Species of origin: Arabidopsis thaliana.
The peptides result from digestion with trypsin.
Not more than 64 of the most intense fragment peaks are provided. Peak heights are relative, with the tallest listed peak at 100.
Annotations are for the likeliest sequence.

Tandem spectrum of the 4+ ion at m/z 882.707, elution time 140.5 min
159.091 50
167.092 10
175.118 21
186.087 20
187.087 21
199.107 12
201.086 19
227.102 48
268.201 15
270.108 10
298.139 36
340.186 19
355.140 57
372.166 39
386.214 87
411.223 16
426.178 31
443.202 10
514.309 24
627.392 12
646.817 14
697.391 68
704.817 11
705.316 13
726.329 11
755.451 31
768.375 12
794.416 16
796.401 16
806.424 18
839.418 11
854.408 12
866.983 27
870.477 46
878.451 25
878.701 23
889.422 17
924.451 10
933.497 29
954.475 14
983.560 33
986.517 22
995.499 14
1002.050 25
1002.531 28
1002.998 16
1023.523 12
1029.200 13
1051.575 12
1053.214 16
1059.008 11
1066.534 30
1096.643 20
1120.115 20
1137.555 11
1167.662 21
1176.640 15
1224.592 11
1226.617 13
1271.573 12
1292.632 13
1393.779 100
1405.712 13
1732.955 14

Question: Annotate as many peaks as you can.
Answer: 175.12 (y1) | 386.21 (y4) | 514.31 (y5) | 627.39 (y6) | 755.45 (y7) | 870.48 (y8) | 983.56 (y9) | 1096.64 (y10) | 1393.78 (y13) | 697.39 (y13++) | 1732.96 (y16) | 866.98 (y16++) | 1002.05 (y20++) | 1051.58 (y21++) | 1120.12 (y22++) | 933.50 (y27+++) | 1029.20 (y30+++) | 186.09 (b2) | 372.17 (b3) | 443.20 (b4) | 355.14 (b3-NH3) | 426.18 (b4-NH3) | 1271.57 (b12-H2O) | 704.82 (b13-H2O++) | 889.42 (b18-H2O++) | 1059.01 (b21-H2O++) | 878.45 (p-NH3++++) | 199.11 (internal PE-CO) | 201.09 (internal AE) | 227.10 (internal PE) | 298.14 (internal APE) | 340.19 (internal PEI) | 411.22 (internal APEI) | 159.09 (immonium W) | 705.32 (b13-H2O++ isotope) | 878.70 (p-NH3++++ isotope)

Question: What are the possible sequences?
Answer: QGWAESAPYDAIHVGAAAPEIPEALIDQLKPGGR
How sure: near certain